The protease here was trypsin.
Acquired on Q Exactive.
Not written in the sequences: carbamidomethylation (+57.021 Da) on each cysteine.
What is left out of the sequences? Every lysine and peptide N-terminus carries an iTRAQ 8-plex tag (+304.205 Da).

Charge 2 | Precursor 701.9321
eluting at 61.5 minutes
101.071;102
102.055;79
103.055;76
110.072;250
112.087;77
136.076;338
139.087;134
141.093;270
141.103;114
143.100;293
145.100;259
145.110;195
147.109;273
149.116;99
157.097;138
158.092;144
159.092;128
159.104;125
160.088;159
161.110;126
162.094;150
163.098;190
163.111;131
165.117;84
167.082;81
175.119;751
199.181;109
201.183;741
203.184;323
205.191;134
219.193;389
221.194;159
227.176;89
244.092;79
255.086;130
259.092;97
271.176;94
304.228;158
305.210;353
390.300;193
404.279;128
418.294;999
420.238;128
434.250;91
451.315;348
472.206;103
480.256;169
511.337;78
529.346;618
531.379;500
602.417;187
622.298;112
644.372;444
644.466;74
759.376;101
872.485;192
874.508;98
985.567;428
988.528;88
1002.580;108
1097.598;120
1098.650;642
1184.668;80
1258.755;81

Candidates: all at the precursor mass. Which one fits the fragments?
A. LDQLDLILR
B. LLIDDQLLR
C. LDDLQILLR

B (LLIDDQLLR).

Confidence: confident
Peak annotations: 101.071 -> imm(Q), 112.087 -> imm(R-NH3), 158.092 -> y1-NH3, 175.119 -> y1, 271.176 -> y2-NH3, 390.300 -> a1, 418.294 -> b1, 472.206 -> int(IDDQ), 511.337 -> y4-H2O, 529.346 -> y4, 531.379 -> b2, 644.372 -> y5, 644.466 -> b3, 872.485 -> y7, 874.508 -> b5, 985.567 -> y8, 1002.580 -> b6